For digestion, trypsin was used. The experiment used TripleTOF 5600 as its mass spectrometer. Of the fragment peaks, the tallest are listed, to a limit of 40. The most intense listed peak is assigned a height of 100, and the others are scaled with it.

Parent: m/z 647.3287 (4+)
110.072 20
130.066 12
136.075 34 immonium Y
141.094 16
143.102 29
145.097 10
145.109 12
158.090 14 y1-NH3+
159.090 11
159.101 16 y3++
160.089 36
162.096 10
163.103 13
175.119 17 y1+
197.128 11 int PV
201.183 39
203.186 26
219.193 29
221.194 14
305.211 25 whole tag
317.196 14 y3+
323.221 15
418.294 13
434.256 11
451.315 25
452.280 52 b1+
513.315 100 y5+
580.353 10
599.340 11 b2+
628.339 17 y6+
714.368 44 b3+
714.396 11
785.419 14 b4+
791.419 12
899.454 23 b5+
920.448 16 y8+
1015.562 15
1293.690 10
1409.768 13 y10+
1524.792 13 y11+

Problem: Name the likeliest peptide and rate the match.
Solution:
#1 [iTRAQ8plex]-FFDANYDGK[iTRAQ8plex]EYDPVAAR | 99%

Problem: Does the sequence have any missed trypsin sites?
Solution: The peptide has 1, after K9.